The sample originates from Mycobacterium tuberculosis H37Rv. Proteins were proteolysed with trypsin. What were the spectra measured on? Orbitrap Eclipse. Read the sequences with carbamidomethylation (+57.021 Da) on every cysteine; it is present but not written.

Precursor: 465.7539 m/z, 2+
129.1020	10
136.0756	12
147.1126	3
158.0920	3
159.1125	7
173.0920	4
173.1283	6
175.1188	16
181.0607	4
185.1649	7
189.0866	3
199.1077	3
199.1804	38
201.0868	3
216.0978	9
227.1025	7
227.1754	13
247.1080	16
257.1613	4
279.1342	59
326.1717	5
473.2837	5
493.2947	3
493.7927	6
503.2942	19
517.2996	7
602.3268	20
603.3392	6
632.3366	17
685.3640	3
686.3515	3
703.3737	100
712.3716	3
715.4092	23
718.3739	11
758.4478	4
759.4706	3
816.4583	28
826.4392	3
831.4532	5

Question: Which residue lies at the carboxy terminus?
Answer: Arginine, symbol R.

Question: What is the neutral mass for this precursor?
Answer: 929.493 Da; that is (m/z − 1.00728) times 2.

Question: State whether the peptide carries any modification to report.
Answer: None.

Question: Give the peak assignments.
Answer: 158.0920 -> y1-NH3 | 175.1188 -> y1 | 216.0978 -> b2 | 602.3268 -> y6 | 715.4092 -> y7 | 826.4392 -> y8-NH3

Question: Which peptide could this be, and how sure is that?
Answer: SQIGGELAR
Match probability: 0.99

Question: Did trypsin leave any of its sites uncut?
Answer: There are none.

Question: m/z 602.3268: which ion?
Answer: For m/z 602.3268, the assignment is y6: the last 6 residues (GGELAR), charge 1+.

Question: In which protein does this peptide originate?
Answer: Uncharacterized oxidoreductase Rv2073c (Rv2073c, P9WGR3), residues 16 to 24.

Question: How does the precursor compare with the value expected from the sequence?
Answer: With a calculated m/z of 465.7538, the error comes to +0.2 ppm.